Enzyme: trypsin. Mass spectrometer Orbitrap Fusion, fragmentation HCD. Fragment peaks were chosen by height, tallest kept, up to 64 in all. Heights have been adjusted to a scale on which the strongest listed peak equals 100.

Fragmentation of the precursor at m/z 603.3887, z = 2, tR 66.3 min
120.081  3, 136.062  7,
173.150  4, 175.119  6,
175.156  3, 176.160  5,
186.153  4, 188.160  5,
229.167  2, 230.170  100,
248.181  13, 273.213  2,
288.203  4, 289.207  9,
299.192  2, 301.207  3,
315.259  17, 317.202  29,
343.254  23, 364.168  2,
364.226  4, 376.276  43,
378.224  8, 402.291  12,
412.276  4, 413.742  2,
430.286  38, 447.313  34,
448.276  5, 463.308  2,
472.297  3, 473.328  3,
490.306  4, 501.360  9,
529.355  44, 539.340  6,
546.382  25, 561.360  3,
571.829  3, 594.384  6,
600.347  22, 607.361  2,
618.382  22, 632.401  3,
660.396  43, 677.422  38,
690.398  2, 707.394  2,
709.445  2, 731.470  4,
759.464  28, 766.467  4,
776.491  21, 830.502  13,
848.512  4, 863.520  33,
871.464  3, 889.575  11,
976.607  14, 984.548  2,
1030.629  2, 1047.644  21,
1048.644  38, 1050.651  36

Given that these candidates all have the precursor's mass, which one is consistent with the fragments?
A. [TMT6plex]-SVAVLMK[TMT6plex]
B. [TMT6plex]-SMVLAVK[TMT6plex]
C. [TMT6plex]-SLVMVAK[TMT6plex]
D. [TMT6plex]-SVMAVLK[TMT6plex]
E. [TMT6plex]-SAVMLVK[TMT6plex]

Option C. b and y ions with a match: 4 for A, 6 for B, 12 for C, 4 for D and 4 for E.

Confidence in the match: confident, 99%
Interpreted peaks:
whole tag 230.170
a1 289.207
b1 317.202
y1 376.276
a2 402.291
b2-H2O 412.276
b2 430.286
y2 447.313
a3 501.360
b3 529.355
y3 546.382
precursor-H2O 2+ 594.384
a4 632.401
b4 660.396
y4 677.422
a5 731.470
b5 759.464
y5 776.491
b6 830.502
y6 889.575